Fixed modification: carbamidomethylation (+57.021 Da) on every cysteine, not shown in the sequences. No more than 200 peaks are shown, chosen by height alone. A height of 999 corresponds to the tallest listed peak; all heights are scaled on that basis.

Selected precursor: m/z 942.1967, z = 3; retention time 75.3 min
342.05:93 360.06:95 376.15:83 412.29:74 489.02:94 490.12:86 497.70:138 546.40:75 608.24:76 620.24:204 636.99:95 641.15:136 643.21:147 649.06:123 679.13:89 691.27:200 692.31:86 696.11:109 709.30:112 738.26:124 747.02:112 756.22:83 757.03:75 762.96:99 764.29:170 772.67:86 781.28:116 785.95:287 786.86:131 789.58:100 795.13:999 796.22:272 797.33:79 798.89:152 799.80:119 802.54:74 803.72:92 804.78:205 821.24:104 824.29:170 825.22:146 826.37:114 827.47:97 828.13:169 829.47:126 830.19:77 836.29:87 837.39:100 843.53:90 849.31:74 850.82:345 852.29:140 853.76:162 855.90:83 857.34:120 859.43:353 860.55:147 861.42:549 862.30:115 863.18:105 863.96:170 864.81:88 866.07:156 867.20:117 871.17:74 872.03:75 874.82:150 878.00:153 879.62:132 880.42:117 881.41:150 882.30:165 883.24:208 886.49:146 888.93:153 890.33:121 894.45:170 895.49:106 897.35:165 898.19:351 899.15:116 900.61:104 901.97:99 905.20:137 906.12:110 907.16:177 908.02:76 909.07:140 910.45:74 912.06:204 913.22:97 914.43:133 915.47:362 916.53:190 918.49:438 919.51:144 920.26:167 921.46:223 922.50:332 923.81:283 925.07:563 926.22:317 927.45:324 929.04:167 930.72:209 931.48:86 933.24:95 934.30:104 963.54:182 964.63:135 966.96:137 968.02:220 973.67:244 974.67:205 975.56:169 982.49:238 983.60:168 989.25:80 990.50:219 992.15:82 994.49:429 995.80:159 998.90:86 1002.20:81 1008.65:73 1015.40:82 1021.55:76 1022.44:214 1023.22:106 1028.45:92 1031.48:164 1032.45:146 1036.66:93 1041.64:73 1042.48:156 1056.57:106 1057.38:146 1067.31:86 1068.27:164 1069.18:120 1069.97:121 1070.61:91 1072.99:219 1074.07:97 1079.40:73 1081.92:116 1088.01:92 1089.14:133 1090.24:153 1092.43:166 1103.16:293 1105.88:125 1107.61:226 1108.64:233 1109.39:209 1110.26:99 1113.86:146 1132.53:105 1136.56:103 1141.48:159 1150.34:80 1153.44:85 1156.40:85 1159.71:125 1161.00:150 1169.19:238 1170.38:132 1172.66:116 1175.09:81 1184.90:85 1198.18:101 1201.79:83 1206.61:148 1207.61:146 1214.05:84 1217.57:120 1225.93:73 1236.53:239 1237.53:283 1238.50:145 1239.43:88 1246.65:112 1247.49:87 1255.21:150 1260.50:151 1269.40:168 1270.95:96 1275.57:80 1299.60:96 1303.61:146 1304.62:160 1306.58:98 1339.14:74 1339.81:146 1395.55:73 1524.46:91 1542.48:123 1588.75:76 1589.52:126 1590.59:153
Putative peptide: GLIKPGESVLIEPTSGNTGIGLAFIAAAK
Est. probability: 0.99
Runners-up: nothing close
Theoretical neutral mass: 2823.5746 Da | Error: -2.2 ppm | Bond coverage: 14 of 28 | Measured neutral mass: 2823.568 Da
Fragment ions: y4 = 360.06 | b4 = 412.29 | y6 = 620.24 | y7 = 691.27 | y7 iso1 = 692.31 | y17^2 = 795.13 | y18^2 = 859.43 | y9 = 861.42 | y9 iso1 = 862.30 | b9 = 881.41 | b20^2 = 982.49 | b10 = 994.49 | y11 = 1031.48 | b23^2 = 1103.16 | b11 = 1107.61 | y12 = 1132.53 | b12 = 1236.53 | y13 = 1246.65 | y13 iso1 = 1247.49 | y14 = 1303.61 | b28^2 = 1339.81 | y17 = 1588.75

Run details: The peptides come from proteins digested with trypsin. Fragmentation was carried out by CID. Fragment masses are of low resolution, good to about 0.5 m/z.